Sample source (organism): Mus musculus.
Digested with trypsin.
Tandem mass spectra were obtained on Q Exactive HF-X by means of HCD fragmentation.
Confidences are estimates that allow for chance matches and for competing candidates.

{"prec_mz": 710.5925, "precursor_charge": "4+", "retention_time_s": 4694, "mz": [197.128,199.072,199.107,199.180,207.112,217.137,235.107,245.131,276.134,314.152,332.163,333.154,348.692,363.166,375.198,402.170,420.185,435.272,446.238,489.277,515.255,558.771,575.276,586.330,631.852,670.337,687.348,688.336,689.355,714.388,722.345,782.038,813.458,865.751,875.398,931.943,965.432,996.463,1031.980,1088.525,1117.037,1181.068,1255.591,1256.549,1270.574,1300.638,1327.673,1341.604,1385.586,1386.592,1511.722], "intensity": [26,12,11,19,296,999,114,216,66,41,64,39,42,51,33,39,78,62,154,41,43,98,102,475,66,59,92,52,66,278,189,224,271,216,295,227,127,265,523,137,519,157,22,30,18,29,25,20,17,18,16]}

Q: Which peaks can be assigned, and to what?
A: 375.198 y3+ +AER; 446.238 y4+ +A; 575.276 y5+ +E; 722.345 y6+ +F; 965.432 y9+ +AGD; 1256.549 y11+ +YQ; 1385.586 y12+ +E; 875.398 y15++ +AHR; 931.943 y16++ +L; 996.463 y17++ +E; 1031.980 y18++ +A; 1088.525 y19++ +L; 1117.037 y20++ +G; 1181.068 y21++ +Q; 865.751 y23+++ +SF; 245.131 b2+ +ML; 332.163 b3+ +S; 314.152 b3-H2O+; 217.137 a2+; 207.112 int(SF-CO); 235.107 int(SF); 276.134 int(FQ); 333.154 int(FQG); 363.166 int(SFQ); 420.185 int(SFQG); 1386.592 y12+ isotope

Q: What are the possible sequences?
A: {"MLSFQGLAELAHREYQAGDFEAAER": "99%"}

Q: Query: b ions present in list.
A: b2 and b3.

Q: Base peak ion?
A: At m/z 217.137: a2+, corresponding to the first 2 residues (ML), charge 1+, minus CO.

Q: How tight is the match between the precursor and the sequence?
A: The expected m/z is 710.5922, making the error +0.5 ppm.

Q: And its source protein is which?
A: UDP-N-acetylglucosamine--peptide N-acetylglucosaminyltransferase 110 kDa subunit (Ogt, Q8CGY8), residues 18 to 42.